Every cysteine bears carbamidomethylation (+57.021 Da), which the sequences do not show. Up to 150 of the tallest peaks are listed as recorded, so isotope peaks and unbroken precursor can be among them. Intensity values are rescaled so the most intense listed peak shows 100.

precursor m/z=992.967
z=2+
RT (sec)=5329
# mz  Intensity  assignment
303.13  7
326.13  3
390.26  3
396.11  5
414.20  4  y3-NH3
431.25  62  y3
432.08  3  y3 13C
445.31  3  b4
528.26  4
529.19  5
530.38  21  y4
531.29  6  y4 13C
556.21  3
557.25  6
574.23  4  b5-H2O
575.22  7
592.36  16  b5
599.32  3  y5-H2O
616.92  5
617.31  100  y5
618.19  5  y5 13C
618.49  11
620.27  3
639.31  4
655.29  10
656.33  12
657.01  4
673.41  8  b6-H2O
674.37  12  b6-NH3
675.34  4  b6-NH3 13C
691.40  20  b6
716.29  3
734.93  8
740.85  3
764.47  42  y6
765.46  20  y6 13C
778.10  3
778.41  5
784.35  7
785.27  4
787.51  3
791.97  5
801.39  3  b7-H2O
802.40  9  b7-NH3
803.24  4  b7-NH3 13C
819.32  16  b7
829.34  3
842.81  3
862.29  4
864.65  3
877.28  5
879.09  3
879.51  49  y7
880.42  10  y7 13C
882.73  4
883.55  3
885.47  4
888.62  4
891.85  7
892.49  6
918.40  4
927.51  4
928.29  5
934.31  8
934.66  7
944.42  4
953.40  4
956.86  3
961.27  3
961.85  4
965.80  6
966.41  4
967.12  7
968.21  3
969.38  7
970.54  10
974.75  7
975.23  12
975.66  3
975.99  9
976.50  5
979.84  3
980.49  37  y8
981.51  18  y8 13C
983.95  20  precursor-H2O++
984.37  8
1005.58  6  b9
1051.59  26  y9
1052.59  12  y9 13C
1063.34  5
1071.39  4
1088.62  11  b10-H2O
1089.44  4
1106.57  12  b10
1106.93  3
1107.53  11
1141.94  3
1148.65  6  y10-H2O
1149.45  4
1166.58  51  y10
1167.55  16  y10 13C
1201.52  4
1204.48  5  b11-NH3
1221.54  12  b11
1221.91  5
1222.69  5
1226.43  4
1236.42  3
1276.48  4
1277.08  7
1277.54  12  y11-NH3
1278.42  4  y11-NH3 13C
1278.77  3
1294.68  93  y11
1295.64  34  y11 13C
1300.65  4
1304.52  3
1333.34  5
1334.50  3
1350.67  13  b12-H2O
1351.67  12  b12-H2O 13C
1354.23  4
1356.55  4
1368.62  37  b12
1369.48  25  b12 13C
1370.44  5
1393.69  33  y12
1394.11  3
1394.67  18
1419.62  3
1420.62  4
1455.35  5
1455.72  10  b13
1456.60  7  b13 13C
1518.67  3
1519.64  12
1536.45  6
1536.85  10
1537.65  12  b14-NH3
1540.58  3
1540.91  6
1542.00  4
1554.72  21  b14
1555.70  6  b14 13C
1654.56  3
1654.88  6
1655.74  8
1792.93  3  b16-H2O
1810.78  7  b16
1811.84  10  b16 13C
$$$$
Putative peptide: TTQNFVQDATDFSVQQR [confident, 99%]
Modified residues: none; Calculated mass: 1983.9286 Da; Matched intensity: 66%; Cleavages seen: 12 of 16; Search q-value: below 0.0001; Protein: Receptor ligand binding region domain-containing protein (AB1Y20_022496, A0AB34JJQ2); Organism: Prymnesium parvum

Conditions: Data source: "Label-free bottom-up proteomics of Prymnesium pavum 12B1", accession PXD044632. Material from Prymnesium parvum was analysed. Sample conditions: strain: 12B1; material: lyophilized cell pellet; extract: tryptic peptides (urea/SDS lysate). Digestion was done with trypsin. Instrument: Orbitrap Fusion (fragmentation by CID). Expect fragment mass errors of up to 0.5 m/z.